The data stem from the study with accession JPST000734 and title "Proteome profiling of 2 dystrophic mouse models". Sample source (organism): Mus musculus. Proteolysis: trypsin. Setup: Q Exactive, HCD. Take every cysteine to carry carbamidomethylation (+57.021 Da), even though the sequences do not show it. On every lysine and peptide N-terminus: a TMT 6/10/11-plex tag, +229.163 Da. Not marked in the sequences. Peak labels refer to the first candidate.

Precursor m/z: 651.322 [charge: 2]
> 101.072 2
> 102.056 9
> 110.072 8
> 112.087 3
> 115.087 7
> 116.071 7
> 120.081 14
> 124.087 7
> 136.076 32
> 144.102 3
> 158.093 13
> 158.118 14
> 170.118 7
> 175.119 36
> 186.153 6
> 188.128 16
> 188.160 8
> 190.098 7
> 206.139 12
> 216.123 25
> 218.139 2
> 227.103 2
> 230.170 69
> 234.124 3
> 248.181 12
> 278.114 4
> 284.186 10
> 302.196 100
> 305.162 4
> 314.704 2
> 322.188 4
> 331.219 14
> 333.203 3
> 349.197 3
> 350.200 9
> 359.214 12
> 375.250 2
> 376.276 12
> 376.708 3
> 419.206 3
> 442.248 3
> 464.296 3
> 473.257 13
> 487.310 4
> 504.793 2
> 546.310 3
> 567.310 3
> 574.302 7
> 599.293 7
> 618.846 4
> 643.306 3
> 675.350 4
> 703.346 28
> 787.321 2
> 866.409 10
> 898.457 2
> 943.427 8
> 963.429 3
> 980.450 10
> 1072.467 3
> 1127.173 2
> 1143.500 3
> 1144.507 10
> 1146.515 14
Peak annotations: {"y1": 175.119, "y2": 322.188, "y4": 599.293, "y7": 943.427, "b1": 359.214, "b2": 473.257, "b3": 574.302, "b4": 703.346, "b5": 866.409, "b6": 980.450, "y1-NH3": 158.093, "y2-NH3": 305.162, "y3-NH3": 419.206, "b6-NH3": 963.429, "a1": 331.219, "a3": 546.310, "a4": 675.350, "imm. E": 102.056, "imm. R-NH3": 112.087, "imm. F": 120.081, "imm. Y": 136.076, "intact tag": 230.170}
Leading candidate: ENTEYNFR
Reliability: very high
Modifications: only the fixed ones
Formula: C54[13C]4H85N14[15N]O19
Matched intensity: 46%
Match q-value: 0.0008
Protein match: Titin (Ttn, A2ASS6)
Residues: 26859-26866
Species: Mus musculus
Measured neutral mass: 1300.629 Da
Order not shown by the fragments: none